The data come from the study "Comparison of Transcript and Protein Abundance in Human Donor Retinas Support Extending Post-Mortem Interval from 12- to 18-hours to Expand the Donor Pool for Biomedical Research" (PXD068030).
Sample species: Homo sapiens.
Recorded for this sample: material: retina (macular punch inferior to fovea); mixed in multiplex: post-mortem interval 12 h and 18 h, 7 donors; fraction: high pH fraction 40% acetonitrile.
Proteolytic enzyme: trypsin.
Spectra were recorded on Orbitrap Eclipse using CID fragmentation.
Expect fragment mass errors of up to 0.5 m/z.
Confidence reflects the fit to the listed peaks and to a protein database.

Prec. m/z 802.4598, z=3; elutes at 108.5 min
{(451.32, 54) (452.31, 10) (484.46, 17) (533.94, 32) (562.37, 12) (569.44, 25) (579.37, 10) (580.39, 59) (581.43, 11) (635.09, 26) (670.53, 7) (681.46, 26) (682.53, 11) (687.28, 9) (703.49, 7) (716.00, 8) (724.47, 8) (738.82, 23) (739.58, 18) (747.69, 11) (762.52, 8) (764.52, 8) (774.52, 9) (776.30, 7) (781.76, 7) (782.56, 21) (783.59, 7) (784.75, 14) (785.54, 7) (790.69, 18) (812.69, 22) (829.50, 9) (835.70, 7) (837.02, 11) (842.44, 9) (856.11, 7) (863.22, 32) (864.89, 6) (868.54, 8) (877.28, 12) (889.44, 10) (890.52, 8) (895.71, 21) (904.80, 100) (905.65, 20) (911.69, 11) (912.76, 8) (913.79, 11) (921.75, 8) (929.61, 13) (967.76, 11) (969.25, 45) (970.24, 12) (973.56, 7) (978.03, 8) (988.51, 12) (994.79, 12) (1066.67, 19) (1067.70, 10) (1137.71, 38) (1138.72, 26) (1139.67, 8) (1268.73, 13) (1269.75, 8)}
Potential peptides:
- [TMTpro]-FTIAMVVAPELFTTEK[TMTpro]: 0.99
Molecular formula: C100[13C]14H183N19[15N]4O30S; Theoretical neutral mass: 2404.3573 Da; Mass error: +0.1 ppm; Backbone bonds with an ion: 8 of 15; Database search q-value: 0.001; Order not shown by the fragments: F1-M5, P9-L11
Peak identities: y1 (451.32); y2 (580.39); y3 (681.46); y4 (782.56); y5 (929.61); y8 (1268.73); y8^2 (635.09); y9^2 (670.53); b5 (868.54); b7 (1066.67); b7^2 (533.94); b8 (1137.71); b8^2 (569.44); b12^2 (812.69); b13^2 (863.22); b14^2 (913.79); y2-H2O (562.37); y4-H2O (764.52); b14-H2O^2 (904.80); b15-H2O^2 (969.25); b15^2 or y15^2 (978.03); y2 M+1 (581.43); y4 M+1 (783.59); b7 M+1 (1067.70); b8 M+1 (1138.72); y8 M+1 (1269.75)